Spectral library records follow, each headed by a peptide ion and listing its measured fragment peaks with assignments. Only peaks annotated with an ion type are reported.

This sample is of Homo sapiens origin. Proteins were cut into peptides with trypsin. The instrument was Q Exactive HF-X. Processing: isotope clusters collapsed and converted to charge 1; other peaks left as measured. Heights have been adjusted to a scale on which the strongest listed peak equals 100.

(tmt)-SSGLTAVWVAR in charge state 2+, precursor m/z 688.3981
158.0925;7% y1-NH3
159.0917;29% immonium W
175.1191;38% y1
229.1296;7% y2-NH3
230.1704;89% tag ion
289.2075;7% a1
317.2022;9% b1
574.3408;6% b4
675.3873;11% b5
728.4136;10% b6-H2O
746.4249;30% b6
845.4941;31% b7
972.5649;6% y9
1031.5717;11% b8
1059.5955;8% y10
1375.7852;100% precursor
Match probability: 99%

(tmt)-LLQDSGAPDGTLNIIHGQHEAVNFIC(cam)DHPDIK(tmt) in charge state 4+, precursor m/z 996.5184
110.0713;47% immonium H
213.0870;10% internal-PD
230.1703;32% tag ion
315.2593;8% a1
323.1463;8% internal-HGQ
343.2543;20% b1
371.1562;9% internal-PDGT
376.2758;26% y1
456.3383;13% b2
489.3598;46% y2
584.3973;9% b3
598.2840;10% internal-PDGTLN
604.3873;13% y3
699.4248;23% b4
701.4399;100% y4
820.4877;10% y5-H2O
838.4990;26% y5
843.4783;16% b6
886.5201;8% a7
914.5155;65% b7
953.5301;7% y6
1113.5563;20% y7
1126.5957;15% b9
1226.6404;9% y8
1266.6556;13% b11-H2O
1284.6628;15% b11
1487.7510;11% y10
1511.7887;11% b13
1624.8768;14% b14
1657.8604;10% y12
1923.9604;12% y14
2109.0398;14% y16
2246.0984;28% y17
2326.2036;10% b20
2359.1846;9% y18
2397.2378;13% b21
2610.3506;12% b23
3983.0542;18% precursor
Match probability: 99%

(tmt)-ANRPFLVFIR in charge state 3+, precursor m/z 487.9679
112.0869;19% immonium R-NH3
120.0808;51% immonium F
158.0925;18% y1-NH3
175.1191;100% y1
217.1336;18% internal-PF-CO
230.1705;31% tag ion
245.1286;15% internal-PF
288.2033;17% y2
301.2076;23% b1
415.2502;19% b2
418.2448;14% y3-NH3
435.2718;31% y3
534.3405;50% y4
543.3565;25% a3
554.3253;66% b3-NH3
571.3517;31% b3
647.4246;44% y5
651.3778;26% b4-NH3
794.4923;26% y6
798.4474;23% b5-NH3
815.4733;14% b5
891.5461;79% y7
900.5623;43% a6
928.5566;46% b6
999.6301;62% a7
1027.6254;80% b7
1146.6995;59% a8
1174.6943;56% b8
Match probability: 99%

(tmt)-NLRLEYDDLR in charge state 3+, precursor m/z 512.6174
112.0869;5% immonium R-NH3
136.0757;14% immonium Y
158.0924;8% y1-NH3
175.1190;32% y1
230.1703;29% tag ion
271.1765;9% y2-NH3
288.2032;100% y2
344.2129;11% b1
403.2297;7% y3
457.2969;7% b2
596.3720;15% b3-NH3
613.3981;8% b3
681.3198;6% y5
709.4558;7% b4-NH3
827.5300;5% a5
838.4992;6% b5-NH3
855.5246;10% b5
1133.6154;31% b7
1248.6426;60% b8
1535.8361;16% precursor
Match probability: 99%